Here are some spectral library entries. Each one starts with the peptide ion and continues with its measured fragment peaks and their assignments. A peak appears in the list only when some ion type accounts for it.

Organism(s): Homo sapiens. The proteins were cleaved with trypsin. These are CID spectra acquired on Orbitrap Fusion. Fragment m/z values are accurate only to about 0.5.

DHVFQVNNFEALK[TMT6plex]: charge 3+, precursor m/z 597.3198
```
345.28; 5.28 <y4++>
376.20; 73.14 <y1>
377.24; 10.04 <y1 M+1>
489.32; 33.42 <y2>
532.76; 7.78 <y7++>
551.34; 23.71 <b9++>
560.31; 27.44 <y3>
582.31; 7.31 <y8++>
591.41; 32.93 <p-H2O+++>
615.90; 35.47 <b10++>
651.08; 47.53 <b11++>
689.33; 15.89 <y4>
690.52; 5.74 <y4 M+1>
708.08; 100.00 <b12++>
726.24; 8.05 <b6>
```
Match confidence: very high, 98%

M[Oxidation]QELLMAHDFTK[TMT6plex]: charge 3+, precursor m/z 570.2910
```
276.04; 15.73 <b2>
376.27; 52.07 <y1>
405.11; 17.96 <b3>
485.89; 14.58 <b8++>
518.15; 11.31 <b4>
539.86; 61.13 <y7++>
543.24; 30.47 <b9++>
564.44; 85.71 <p-H2O+++>
596.46; 53.15 <y8++>
624.30; 14.51 <y3>
652.93; 87.54 <y9++>
717.57; 100.00 <y10++>
739.39; 21.08 <y4>
762.24; 9.03 <b6>
781.62; 10.06 <y11++>
```
Match confidence: very high, 99%